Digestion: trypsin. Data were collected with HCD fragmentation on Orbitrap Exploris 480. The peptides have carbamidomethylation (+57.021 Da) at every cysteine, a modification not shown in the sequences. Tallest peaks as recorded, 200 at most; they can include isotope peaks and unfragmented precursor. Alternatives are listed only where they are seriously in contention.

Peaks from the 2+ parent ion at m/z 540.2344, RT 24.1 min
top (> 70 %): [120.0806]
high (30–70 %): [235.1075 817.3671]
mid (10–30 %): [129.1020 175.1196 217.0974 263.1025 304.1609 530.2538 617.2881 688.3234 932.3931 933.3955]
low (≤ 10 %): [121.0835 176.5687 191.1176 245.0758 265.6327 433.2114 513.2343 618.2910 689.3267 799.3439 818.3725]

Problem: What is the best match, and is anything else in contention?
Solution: FDEASPEER - high, 99%

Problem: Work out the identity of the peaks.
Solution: 120.08 -> F immonium, 121.08 -> F immonium isotope, 175.12 -> y1, 235.11 -> a2, 245.08 -> DE internal, 263.10 -> b2, 265.63 -> y4 2+, 304.16 -> y2, 513.23 -> y4-NH3, 530.25 -> y4, 617.29 -> y5, 618.29 -> y5 isotope, 688.32 -> y6, 689.33 -> y6 isotope, 817.37 -> y7, 818.37 -> y7 isotope, 932.39 -> y8, 933.40 -> y8 isotope

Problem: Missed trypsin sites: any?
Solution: No missed cleavages.